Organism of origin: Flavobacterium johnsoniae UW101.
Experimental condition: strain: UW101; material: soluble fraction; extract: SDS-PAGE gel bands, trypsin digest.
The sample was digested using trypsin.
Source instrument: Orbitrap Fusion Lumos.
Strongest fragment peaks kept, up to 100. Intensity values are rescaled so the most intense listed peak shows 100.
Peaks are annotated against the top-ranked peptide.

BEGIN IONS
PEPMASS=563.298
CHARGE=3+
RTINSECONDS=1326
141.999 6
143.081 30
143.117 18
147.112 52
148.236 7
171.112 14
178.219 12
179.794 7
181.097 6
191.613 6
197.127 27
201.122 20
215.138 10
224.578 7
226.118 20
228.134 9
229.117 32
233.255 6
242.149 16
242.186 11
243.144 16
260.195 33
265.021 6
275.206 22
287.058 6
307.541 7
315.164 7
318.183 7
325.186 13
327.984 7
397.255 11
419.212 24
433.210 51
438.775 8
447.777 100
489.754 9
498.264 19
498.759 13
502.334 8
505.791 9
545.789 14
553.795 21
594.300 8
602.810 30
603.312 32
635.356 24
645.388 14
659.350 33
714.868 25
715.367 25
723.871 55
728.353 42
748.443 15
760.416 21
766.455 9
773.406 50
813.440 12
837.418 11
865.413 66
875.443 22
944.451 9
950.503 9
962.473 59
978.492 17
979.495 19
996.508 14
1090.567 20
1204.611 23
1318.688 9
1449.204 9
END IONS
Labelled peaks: 143.081 (b2), 147.112 (y1), 242.149 (b3), 275.206 (y2), 502.334 (y4), 545.789 (y9++), 594.300 (y10-NH3++), 602.810 (y10++), 603.312 (y10++ isotope), 645.388 (y5), 659.350 (y11++), 714.868 (y12-H2O++), 715.367 (y12-H2O++ isotope), 723.871 (y12++), 760.416 (y6), 773.406 (y13++), 813.440 (b8), 875.443 (y7), 962.473 (y8), 1090.567 (y9), 1204.611 (y10)
Candidate: AAVEINKSDDE(me)NLKK (90%)
Modifications: methylation on E11
Formula: C71H122N20O27
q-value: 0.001
Protein match: Protein GrpE (grpE, A5F9S4)
Species: Flavobacterium johnsoniae
Precursor neutral mass: 1686.872 Da
Residues whose order the peaks leave open: N12-L13